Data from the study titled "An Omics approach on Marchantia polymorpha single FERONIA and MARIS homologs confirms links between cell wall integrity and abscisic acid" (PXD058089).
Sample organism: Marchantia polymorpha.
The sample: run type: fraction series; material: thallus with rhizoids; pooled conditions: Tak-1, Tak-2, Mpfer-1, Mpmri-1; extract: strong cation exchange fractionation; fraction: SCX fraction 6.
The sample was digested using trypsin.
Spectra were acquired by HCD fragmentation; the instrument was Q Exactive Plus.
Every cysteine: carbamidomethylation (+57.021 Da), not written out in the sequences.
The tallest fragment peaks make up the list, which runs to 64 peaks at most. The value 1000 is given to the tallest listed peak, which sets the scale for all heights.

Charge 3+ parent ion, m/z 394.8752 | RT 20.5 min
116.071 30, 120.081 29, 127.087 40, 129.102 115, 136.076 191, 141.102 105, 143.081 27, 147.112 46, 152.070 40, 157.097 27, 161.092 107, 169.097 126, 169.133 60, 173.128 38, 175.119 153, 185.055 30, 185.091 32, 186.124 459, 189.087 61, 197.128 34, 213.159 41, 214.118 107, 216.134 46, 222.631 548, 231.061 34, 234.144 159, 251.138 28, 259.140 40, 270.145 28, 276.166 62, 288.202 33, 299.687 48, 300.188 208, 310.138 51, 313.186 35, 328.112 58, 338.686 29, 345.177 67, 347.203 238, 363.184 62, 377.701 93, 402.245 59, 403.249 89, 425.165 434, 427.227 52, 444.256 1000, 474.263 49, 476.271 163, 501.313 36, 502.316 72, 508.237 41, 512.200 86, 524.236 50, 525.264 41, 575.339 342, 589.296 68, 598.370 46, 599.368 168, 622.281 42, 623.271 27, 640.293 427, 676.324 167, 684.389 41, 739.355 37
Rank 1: KSPPDDVPATR
Estimated confidence: 0.99
Also possible: n/a
PTMs: none
Chemical formula: C50H83N15O18
Calculated mass: 1181.6041 Da
Precursor error: -0.2 ppm
Intensity explained: 54%
Cleavages seen: 8 of 10
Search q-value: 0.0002
Source protein: NAD(P)-binding domain-containing protein (AXG93_960s1210, A0A176VIE5)
Residues: 91-101
Organism: Marchantia polymorpha
Observed mass: 1181.604 Da
Fragment ions: 141.102 -> int(PA-CO) | 157.097 -> b3++ | 169.097 -> int(PA) | 169.133 -> int(VP-CO) | 175.119 -> y1 | 185.091 -> int(SP) | 197.128 -> int(VP) | 214.118 -> y4-NH3++ | 216.134 -> b2 | 222.631 -> y4++ | 231.061 -> int(DD) | 259.140 -> y2-NH3 | 270.145 -> int(PAT) | 276.166 -> y2 | 310.138 -> int(PPD) | 313.186 -> b3 | 328.112 -> int(PDD) | 347.203 -> y3 | 425.165 -> int(PPDD) | 427.227 -> y4-NH3 | 444.256 -> y4 | 508.237 -> b5-NH3 | 524.236 -> int(PPDDV) | 525.264 -> b5 | 622.281 -> b6-H2O | 623.271 -> b6-NH3 | 640.293 -> b6 | 739.355 -> b7